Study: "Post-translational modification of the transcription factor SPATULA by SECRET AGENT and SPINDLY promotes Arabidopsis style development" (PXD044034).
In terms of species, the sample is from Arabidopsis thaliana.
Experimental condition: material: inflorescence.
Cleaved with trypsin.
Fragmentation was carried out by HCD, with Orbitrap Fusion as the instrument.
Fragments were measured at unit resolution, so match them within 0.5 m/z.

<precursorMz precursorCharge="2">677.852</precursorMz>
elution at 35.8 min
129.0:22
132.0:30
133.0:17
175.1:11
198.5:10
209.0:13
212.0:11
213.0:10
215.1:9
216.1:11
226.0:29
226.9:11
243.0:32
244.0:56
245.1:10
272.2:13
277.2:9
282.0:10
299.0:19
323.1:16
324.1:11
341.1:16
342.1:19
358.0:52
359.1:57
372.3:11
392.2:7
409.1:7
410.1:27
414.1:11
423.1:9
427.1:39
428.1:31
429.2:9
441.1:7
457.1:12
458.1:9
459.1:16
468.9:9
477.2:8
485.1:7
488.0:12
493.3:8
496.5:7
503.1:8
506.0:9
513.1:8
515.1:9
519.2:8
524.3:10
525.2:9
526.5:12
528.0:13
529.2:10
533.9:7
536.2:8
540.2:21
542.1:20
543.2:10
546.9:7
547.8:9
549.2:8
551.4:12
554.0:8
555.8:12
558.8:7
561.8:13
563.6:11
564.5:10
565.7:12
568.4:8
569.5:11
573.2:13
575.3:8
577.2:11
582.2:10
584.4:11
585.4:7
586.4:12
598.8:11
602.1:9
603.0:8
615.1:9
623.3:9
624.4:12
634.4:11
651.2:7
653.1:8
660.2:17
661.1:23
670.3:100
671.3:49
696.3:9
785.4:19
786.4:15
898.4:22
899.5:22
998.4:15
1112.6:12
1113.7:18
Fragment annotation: 244.0 is y_2 +PK; 459.1 is y_4 +SK; 573.2 is y_5 +N; 670.3 is y_6 +P; 785.4 is y_7 +D; 898.4 is y_8 +L; 1112.6 is y_10 +DV; 243.0 is b_2 +NQ; 358.0 is b_3 +D; 457.1 is b_4 +V; 129.0 is y_1-H2O; 341.1 is b_3-NH3; 215.1 is a_2; 226.0 is b_2-NH3 or y_2-H2O; 671.3 is y_6 iso1
Best candidate: NQDVLDPNSKPK - confident
Bonds covered: 8 of 11
Observed mass: 1353.689 Da